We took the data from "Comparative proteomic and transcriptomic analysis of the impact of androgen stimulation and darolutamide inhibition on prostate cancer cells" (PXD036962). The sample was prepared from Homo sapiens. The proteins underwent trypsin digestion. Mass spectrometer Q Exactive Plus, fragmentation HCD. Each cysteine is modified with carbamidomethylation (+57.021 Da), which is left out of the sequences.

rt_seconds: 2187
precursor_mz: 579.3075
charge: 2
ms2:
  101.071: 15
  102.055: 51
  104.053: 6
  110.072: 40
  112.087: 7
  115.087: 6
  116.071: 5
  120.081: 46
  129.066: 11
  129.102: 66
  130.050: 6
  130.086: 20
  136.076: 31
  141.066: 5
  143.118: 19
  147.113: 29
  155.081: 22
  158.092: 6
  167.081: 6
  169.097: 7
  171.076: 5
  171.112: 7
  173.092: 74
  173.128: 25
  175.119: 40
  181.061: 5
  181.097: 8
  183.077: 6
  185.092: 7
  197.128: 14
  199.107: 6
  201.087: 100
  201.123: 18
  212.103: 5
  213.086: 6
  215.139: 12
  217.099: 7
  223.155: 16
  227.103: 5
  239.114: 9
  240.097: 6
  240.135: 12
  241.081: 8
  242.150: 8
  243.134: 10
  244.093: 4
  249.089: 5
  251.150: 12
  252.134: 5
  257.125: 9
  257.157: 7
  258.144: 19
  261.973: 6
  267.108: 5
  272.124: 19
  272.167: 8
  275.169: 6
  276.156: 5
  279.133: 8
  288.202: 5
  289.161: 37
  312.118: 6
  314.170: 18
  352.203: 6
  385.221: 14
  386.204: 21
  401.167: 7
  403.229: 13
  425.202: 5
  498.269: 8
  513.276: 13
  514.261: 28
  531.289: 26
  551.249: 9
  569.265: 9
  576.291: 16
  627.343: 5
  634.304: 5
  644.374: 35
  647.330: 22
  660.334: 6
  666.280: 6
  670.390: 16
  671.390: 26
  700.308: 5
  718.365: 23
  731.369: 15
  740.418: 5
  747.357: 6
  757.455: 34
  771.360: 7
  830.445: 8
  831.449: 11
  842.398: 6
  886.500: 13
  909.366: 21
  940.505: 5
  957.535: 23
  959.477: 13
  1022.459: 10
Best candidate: AEAELLQQQK, good, 90%
Molecular formula: C49H84N14O18 | Monoisotopic mass: 1156.6088 Da | Precursor mass error: -7.2 ppm | Source protein: Plectin (PLEC, Q15149) | Taxon: Homo sapiens
Ions assigned:
147.11  y1
275.17  y2
403.23  y3
531.29  y4
644.37  y5
757.46  y6
886.50  y7
957.54  y8
201.09  b2
272.12  b3
401.17  b4
129.10  y1-H2O
130.09  y1-NH3
258.14  y2-NH3
385.22  y3-H2O
386.20  y3-NH3
513.28  y4-H2O
514.26  y4-NH3
940.51  y8-NH3
183.08  b2-H2O
173.09  a2
314.17  AEL internal
498.27  LQQQ internal
101.07  imm(Q)
102.06  imm(E)